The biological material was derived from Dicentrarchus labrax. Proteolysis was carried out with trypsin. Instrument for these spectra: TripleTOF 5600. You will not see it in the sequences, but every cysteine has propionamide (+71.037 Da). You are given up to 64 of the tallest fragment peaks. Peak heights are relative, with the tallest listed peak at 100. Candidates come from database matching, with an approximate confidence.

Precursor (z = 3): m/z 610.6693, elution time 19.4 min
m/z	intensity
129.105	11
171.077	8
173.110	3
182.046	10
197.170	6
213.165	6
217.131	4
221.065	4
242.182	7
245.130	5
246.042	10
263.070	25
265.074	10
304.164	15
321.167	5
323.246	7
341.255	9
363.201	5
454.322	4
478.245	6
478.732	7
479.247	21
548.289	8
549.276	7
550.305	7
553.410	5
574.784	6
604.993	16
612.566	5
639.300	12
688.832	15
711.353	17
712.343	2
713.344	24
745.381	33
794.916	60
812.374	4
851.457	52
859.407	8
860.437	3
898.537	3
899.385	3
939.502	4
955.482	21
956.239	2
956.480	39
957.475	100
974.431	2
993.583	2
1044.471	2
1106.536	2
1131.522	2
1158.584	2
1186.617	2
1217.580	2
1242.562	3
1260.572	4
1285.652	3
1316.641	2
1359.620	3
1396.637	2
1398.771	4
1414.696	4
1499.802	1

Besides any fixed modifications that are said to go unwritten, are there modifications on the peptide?
Negative.

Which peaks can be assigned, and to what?
242.18 is b2, 304.16 is y2, 323.25 is b3-H2O, 341.26 is b3, 553.41 is b5, 574.78 is y9(2+), 604.99 is p-NH3(3+), 639.30 is y10(2+), 688.83 is y11(2+), 745.38 is y12(2+), 794.92 is y13(2+), 851.46 is y14(2+), 898.54 is b8, 993.58 is b9-H2O, 1131.52 is y9-NH3, 1260.57 is y10-NH3, 1359.62 is y11-NH3

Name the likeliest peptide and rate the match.
KLVIVESELERTEER
ID confidence: 99%
Could also be: n/a